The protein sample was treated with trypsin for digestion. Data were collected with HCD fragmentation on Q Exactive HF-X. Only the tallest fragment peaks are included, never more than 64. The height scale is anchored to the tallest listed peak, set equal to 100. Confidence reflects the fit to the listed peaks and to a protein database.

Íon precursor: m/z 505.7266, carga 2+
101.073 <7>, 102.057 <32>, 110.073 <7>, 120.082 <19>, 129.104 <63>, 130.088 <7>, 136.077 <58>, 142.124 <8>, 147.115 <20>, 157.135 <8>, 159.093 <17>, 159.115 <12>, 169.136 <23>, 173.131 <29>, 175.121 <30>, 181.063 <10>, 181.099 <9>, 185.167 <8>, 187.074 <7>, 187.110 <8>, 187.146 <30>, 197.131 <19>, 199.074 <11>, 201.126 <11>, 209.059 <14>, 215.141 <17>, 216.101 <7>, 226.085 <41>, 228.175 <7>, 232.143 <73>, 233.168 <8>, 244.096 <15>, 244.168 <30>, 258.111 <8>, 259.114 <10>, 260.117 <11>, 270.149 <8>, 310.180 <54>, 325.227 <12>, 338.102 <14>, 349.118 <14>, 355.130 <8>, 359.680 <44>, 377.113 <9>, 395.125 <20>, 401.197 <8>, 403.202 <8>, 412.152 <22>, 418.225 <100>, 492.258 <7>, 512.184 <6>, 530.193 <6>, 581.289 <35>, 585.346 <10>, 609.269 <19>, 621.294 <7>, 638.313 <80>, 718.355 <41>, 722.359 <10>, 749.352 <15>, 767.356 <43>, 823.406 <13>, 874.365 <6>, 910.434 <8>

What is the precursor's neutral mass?
1009.439 Da [(m/z − 1.00728) × 2].

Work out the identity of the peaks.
[(175.121, "y1 +R"), (232.143, "y2 +G"), (418.225, "y3 +W"), (581.289, "y4 +Y"), (638.313, "y5 +G"), (767.356, "y6 +E"), (244.096, "b2 +EN"), (401.197, "y3-NH3"), (749.352, "y6-H2O"), (226.085, "b2-H2O"), (355.130, "b3-H2O"), (412.152, "b4-H2O"), (102.057, "a1"), (216.101, "a2"), (187.074, "int EG"), (136.077, "imm. Y"), (159.093, "imm. W")]

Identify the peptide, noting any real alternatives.
ENEGYWGR
ID confidence: 0.99

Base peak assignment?
Assignment for m/z 418.225: y3, i.e. the last 3 residues (WGR), charge 1+.

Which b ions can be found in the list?
b2.

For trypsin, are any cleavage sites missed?
No site was missed.